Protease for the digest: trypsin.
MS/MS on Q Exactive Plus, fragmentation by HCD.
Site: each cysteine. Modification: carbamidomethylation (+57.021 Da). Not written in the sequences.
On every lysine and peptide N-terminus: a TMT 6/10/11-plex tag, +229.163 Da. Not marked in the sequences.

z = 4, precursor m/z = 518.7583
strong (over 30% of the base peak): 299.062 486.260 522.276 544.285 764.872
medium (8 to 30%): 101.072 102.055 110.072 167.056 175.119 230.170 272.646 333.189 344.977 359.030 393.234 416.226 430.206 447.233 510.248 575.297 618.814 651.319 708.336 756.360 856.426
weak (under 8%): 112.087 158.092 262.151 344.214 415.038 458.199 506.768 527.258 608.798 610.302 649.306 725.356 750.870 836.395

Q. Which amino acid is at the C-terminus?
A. Arginine, written R.

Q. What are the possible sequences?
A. YEEGQSHRPTNPNASR (prob. 0.99)

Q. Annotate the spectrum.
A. b11 2+ 764.87 | y5 544.29 | b2 522.28 | y11 2+ 618.81 | y4 447.23 | y3 333.19 | y1 175.12 | imm E 102.06 | b3 651.32 | b4 708.34 | y10 2+ 575.30 | y5 2+ 272.65 | b1 393.23 | imm H 110.07 | y8 856.43 | whole tag 230.17 | b11-NH3 2+ 756.36 | imm Q 101.07 | b11 3+ 510.25 | y4-NH3 430.21 | imm R-NH3 112.09 | y5-NH3 527.26 | y11-NH3 2+ 610.30 | y2 262.15 | y1-NH3 158.09 | y9 2+ 506.77 | b8 2+ 608.80 | b5 836.40

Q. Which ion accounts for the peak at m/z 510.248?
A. The identity of the m/z 510.248 peak is b11 3+: the first 11 residues (YEEGQSHRPTN), charge 3+.